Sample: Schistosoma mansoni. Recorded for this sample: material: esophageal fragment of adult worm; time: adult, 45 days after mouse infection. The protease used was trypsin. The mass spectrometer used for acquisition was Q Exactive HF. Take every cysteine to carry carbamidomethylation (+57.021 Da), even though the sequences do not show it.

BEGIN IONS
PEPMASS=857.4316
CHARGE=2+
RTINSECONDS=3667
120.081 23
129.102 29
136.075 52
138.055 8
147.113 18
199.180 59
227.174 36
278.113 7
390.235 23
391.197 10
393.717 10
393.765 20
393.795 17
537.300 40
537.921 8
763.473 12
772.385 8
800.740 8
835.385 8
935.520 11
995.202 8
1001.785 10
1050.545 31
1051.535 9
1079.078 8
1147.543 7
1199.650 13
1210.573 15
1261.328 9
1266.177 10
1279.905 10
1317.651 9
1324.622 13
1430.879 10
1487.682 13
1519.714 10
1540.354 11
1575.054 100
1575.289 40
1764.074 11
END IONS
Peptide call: IIYNCDGDLIFTAAK (confidence 99%)
Elemental formula: C77H120N18O24S
Share of listed intensity explained: 52%
Backbone bonds with an ion: 9 of 14
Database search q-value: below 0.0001
Species: Schistosoma mansoni
Neutral mass: 1712.849 Da
Peak identities: immonium F (120.08); y_1-H2O (129.10); immonium Y (136.08); y_1 (147.11); a_2 (199.18); b_2 (227.17); internal YN (278.11); b_3 (390.24); internal IYN (391.20); y_5 (537.30); y_7 (763.47); y_9 (935.52); y_10 (1050.55); y_11 (1210.57); b_11 (1324.62); y_13 (1487.68)